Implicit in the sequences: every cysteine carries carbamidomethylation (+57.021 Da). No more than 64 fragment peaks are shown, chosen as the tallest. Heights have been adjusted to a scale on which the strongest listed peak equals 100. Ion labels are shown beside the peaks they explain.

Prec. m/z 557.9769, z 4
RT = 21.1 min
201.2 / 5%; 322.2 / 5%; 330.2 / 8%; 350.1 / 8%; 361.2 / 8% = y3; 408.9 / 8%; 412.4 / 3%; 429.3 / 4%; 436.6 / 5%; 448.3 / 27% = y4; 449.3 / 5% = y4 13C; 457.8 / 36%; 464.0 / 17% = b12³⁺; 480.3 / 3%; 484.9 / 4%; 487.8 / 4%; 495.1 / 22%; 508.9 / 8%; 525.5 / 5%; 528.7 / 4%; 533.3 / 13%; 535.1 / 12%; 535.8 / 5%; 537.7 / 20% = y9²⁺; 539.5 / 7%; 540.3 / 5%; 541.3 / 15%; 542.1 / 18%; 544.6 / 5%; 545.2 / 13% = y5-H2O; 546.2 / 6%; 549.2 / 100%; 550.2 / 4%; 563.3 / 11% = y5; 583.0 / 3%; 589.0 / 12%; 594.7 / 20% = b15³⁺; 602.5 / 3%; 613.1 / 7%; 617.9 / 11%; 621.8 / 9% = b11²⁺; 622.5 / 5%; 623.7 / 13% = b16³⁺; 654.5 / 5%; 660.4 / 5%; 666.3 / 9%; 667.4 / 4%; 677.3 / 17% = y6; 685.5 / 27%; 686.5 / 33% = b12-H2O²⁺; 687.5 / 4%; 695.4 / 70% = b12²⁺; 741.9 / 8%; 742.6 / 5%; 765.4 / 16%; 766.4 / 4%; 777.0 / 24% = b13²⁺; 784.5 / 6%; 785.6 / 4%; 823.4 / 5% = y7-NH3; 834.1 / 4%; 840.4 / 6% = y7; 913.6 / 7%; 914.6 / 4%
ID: HMHGFGSHTYSM(+15.99)YNDSGER 95%
Modifications: oxidation on M12; Elemental formula: C93H129N29O32S2; Precursor mass error: -0.7 ppm; Explained intensity: 39%; Bonds covered: 7 of 18; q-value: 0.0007; Order not fixed by the main ion series: H1-Y10, G17-R19

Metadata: Sample: Staphylococcus aureus subsp. aureus str. Newman. Experimental condition: strain: Newman; material: cells; medium: chemically defined medium without methionine; treatment: methionine addition after methionine deprivation; dose: 10 mM methionine; time: 60 min after methionine addition; method: Orbitrap Elite, label-free. Digestion of the proteins employed trypsin. The spectra were recorded with CID fragmentation. Fragment m/z values are accurate only to about 0.5.